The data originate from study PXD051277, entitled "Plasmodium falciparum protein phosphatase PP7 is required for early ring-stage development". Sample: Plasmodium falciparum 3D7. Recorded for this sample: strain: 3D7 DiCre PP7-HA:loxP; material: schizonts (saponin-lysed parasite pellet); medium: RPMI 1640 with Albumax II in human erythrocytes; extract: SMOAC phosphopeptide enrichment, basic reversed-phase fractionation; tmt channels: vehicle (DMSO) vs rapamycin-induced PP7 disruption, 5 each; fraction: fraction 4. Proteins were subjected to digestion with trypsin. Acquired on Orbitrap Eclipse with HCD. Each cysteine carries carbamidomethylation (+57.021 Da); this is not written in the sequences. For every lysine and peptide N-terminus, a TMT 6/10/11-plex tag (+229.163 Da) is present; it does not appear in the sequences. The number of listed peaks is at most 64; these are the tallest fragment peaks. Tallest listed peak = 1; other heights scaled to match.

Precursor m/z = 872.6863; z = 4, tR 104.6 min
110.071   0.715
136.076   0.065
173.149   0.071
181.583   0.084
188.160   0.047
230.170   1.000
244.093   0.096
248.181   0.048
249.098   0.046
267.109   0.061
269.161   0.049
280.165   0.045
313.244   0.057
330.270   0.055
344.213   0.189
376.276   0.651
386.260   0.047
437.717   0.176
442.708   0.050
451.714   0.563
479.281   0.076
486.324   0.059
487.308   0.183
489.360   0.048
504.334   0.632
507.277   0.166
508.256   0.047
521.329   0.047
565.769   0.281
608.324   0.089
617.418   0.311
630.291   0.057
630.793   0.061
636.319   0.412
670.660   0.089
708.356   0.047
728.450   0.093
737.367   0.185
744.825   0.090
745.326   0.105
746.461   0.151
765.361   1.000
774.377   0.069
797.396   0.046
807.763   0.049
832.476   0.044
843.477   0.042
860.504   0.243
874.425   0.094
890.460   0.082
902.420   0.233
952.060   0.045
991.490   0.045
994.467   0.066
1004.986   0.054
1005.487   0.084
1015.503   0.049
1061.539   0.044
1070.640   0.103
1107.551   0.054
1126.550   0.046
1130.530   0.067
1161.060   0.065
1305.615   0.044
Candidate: NYEEHIDENDYKLES(ph)PLNEIQK - near certain
Mods: phosphorylation on S15; Elemental formula: C142[13C]12H239N33[15N]3O53P; Mass error: -0.1 ppm; Share of listed intensity explained: 85%; Bond coverage: 16 of 21; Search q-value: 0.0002; Protein: CLASP domain-containing protein, putative (PF3D7_1449100, Q8IKY3); Precursor neutral mass: 3486.716 Da; Order not fixed by the main ion series: N9-D10, Y11-K12, L13-S15, P16-L17
Identified fragments: intact tag = 230.170 | b4 = 765.361 | immonium H = 110.071 | y1 = 376.276 | y2 = 504.334 | b5(2+) = 451.714 | b3 = 636.319 | y3 = 617.418 | b7(2+) = 565.769 | y5 = 860.504 | b5 = 902.420 | b1 = 344.213 | a4 = 737.367 | y2-NH3 = 487.308 | b2 = 507.277 | y4 = 746.461 | b10(2+) isotope = 745.326 | y7 = 1070.640 | int(EN) = 244.093 | a5 = 874.425 | y4-H2O = 728.450 | b10(2+) = 744.825 | a3 = 608.324 | b12(2+) isotope = 1005.487 | a2 = 479.281 | b7 = 1130.530 | immonium Y = 136.076 | b8(2+) isotope = 630.793 | int(EH) = 267.109 | y2-H2O = 486.324 | b8(2+) = 630.291 | b12(2+) = 1004.986 | b5-H2O(2+) = 442.708 | b6 = 1015.503 | b6(2+) = 508.256 | int(YK) = 521.329 | int(EH-H2O) = 249.098 | b17-H2O(2+) = 1305.615 | y5-NH3 = 843.477